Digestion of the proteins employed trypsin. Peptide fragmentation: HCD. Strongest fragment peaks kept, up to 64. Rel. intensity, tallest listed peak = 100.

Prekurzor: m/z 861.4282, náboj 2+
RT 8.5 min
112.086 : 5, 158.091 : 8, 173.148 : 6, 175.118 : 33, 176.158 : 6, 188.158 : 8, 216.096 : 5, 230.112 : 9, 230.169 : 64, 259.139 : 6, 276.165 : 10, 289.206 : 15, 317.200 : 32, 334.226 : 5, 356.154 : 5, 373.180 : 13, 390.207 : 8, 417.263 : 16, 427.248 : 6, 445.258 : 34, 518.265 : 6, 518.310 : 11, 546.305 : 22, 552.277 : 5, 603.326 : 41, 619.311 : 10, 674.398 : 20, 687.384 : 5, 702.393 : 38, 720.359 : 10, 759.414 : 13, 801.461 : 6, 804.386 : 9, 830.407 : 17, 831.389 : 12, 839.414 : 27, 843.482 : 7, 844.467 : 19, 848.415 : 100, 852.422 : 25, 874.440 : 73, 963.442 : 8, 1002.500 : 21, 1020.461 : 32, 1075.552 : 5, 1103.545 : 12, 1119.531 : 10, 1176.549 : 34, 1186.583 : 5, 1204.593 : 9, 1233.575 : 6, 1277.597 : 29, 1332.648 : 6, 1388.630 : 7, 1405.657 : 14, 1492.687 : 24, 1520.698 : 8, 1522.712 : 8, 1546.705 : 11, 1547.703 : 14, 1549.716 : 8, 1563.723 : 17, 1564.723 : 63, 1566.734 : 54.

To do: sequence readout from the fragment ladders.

The 2+ precursor ion, m/z 861.4282, has neutral mass 1720.842 Da.

The y series goes from the C-terminus, and its starting value is water plus a proton (19.018):
y1 175.118: +156.100 = R
y2 276.165: +101.047 = T
y3 390.207: +114.042 = N
y4 518.265: +128.058 = Q
y5 619.311: +101.046 = T
y6 720.359: +101.048 = T
y7 848.415: +128.056 = Q
y8 963.442: +115.027 = D
y9 1020.461: +57.019 = G
y10 1119.531: +99.070 = V
y11 1176.549: +57.018 = G
y12 1277.597: +101.048 = T
y13 1405.657: +128.060 = Q
From: last y ion; to: whole peptide (MH+); difference: 316.19 = S with the terminal +229.16

b series, read from the N-terminus, beginning at a proton (1.007):
b1 317.200: +316.193 = S with the terminal +229.16
b2 445.258: +128.058 = Q
b3 546.305: +101.047 = T
b4 603.326: +57.021 = G
b5 702.393: +99.067 = V
b6 759.414: +57.021 = G
b7 874.440: +115.026 = D
b8 1002.500: +128.060 = Q
b9 1103.545: +101.045 = T
b10 1204.593: +101.048 = T
b11 1332.648: +128.055 = Q
Interval from the last b ion to the full peptide (MH+ less H2O): 371.19 = residues not identified by this step

Answer: the peptide is [TMT6plex]-SQTGVGDQTTQNTR, with calculated mass 1720.854 Da.

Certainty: 0.99
Annotation: 175.118 is y1+; 276.165 is y2+; 390.207 is y3+; 518.265 is y4+; 619.311 is y5+; 720.359 is y6+; 848.415 is y7+; 963.442 is y8+; 1020.461 is y9+; 1119.531 is y10+; 1176.549 is y11+; 1277.597 is y12+; 1405.657 is y13+; 317.200 is b1+; 445.258 is b2+; 546.305 is b3+; 603.326 is b4+; 702.393 is b5+; 759.414 is b6+; 874.440 is b7+; 1002.500 is b8+; 1103.545 is b9+; 1204.593 is b10+; 1332.648 is b11+; 158.091 is y1-NH3+; 259.139 is y2-NH3+; 373.180 is y3-NH3+; 830.407 is y7-H2O+; 831.389 is y7-NH3+; 1388.630 is y13-NH3+; 427.248 is b2-H2O+; 1186.583 is b10-H2O+; 289.206 is a1+; 417.263 is a2+; 518.310 is a3+; 674.398 is a5+; 1075.552 is a9+; 852.422 is p-H2O++; 216.096 is int. NT; 230.112 is int. QT; 112.086 is immonium R-NH3; 230.169 is tag ion